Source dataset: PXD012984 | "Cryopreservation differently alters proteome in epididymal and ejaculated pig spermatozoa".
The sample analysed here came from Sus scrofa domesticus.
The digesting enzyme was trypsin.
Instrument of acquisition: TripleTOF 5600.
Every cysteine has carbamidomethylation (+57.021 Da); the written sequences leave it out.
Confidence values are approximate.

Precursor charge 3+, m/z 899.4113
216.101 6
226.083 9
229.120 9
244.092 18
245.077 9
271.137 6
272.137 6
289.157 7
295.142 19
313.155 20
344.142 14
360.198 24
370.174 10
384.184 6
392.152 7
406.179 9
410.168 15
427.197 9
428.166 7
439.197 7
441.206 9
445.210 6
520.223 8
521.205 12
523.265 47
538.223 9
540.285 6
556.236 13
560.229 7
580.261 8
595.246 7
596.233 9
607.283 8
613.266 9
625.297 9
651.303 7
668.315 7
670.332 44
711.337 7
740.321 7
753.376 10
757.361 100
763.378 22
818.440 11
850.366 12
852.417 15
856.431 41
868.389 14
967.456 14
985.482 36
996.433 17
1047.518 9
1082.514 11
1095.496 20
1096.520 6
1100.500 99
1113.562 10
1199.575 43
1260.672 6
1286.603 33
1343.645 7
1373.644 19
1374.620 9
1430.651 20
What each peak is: {"289.157": "y2", "360.198": "y3", "523.265": "y4", "670.332": "y5", "757.361": "y6", "856.431": "y7", "985.482": "y8", "1100.500": "y9", "1199.575": "y10", "1286.603": "y11", "1373.644": "y12", "1430.651": "y13", "244.092": "b2", "556.236": "b5", "613.266": "b6", "868.389": "b9", "996.433": "b10", "1095.496": "b11", "272.137": "y2-17", "740.321": "y6-17", "370.174": "y6-18^2+", "967.456": "y8-18", "226.083": "b2-18", "410.168": "b4-18", "538.223": "b5-18", "595.246": "b6-18", "596.233": "b6-17", "850.366": "b9-18", "216.101": "a2", "313.155": "a3", "229.120": "EV internal", "245.077": "DE internal", "344.142": "VDE internal", "384.184": "PSAQ internal"}
Ranking:
  ENPSQGPSAQVGNGSSVDEVSFYANR (near certain)
Mods: none
Formula: C112H170N34O44
Monoisotopic mass: 2695.2110 Da
Precursor mass error: +0.4 ppm
Intensity explained: 74%
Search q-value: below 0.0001
Precursor neutral mass: 2695.212 Da
Order not fixed by the main ion series: E1-N2, P3-Q5, P7-A9, G12-N13, N25-R26